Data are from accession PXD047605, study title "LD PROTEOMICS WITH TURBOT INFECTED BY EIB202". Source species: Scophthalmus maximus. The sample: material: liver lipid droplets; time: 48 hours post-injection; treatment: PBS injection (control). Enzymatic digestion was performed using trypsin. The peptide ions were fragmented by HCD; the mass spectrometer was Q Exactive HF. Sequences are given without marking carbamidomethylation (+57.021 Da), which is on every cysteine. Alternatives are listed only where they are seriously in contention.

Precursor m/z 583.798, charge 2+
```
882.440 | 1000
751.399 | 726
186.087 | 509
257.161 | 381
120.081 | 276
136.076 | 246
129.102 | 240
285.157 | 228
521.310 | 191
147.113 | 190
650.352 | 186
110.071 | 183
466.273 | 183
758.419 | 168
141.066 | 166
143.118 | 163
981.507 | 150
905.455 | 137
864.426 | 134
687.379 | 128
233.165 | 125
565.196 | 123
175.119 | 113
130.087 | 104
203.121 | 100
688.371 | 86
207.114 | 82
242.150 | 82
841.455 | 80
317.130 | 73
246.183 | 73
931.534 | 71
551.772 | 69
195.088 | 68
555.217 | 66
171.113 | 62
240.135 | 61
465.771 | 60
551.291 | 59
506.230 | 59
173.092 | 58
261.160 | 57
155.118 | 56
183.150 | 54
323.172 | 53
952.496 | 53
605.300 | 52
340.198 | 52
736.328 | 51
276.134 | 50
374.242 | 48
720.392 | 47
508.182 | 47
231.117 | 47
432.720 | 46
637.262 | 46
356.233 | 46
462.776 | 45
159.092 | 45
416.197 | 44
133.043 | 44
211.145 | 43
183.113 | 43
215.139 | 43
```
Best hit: GGAVMTEFQVK (99%)
PTMs: none
Molecular formula: C51H83N13O16S
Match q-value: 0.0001
Peak assignments:
147.11 y1
246.18 y2
374.24 y3
521.31 y4
650.35 y5
751.40 y6
882.44 y7
981.51 y8
186.09 b3
285.16 b4
416.20 b5
129.10 y1-18
130.09 y1-17
356.23 y3-18
864.43 y7-18
432.72 y7-18^2
257.16 a4
143.12 int(AV-28)
171.11 int(AV)
203.12 int(VM-28)
231.12 int(VM)
276.13 int(FQ)
120.08 immonium F